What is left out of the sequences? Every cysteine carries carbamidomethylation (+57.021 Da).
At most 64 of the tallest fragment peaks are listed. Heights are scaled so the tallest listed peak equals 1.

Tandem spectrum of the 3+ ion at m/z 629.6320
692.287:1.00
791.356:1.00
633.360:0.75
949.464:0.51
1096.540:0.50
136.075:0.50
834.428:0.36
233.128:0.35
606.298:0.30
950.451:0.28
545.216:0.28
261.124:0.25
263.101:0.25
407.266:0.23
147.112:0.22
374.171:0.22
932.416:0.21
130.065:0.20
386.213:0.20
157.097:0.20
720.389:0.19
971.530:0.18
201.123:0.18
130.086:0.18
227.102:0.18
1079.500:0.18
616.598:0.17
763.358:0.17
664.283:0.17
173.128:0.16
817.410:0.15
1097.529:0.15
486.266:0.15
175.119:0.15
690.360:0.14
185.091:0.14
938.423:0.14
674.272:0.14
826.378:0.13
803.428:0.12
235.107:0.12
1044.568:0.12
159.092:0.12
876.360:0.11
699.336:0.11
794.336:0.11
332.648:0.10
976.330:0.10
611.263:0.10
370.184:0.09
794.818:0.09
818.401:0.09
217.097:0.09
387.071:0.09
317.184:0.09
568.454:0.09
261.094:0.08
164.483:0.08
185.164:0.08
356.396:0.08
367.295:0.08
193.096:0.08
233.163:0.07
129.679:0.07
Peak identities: 130.086 = y1-NH3 | 147.112 = y1 | 157.097 = int SP-CO | 185.091 = int SP | 227.102 = int PE | 235.107 = int DF-CO | 263.101 = int DF | 317.184 = y5++ | 374.171 = int PEF | 407.266 = y3 | 545.216 = b5 | 633.360 = y5 | 674.272 = b6-H2O | 692.287 = b6 | 720.389 = y6 | 763.358 = a7 | 791.356 = b7 | 817.410 = y7-NH3 | 834.428 = y7 | 938.423 = b8 | 949.464 = y8 | 1079.500 = y9-NH3 | 1096.540 = y9
Match: KEGDDFVFDNSPEFLK
P(correct): 99%
Monoisotopic mass: 1885.8734 Da
Precursor error: +0.4 ppm
Intensity explained: 54%
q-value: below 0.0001
Protein: IolS (BATR1942_17900, A0ABM5M2W5)
Taxon: Bacillus atrophaeus
Order not fixed by the main ion series: K1-D5, P12-E13, F14-L15

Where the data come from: Sample: Bacillus atrophaeus ATCC 9372. Sample details: strain: ATCC 9372; material: spores; extract: SDS-PAGE single band, trypsin digest. enzyme=trypsin. Measured on Q Exactive HF.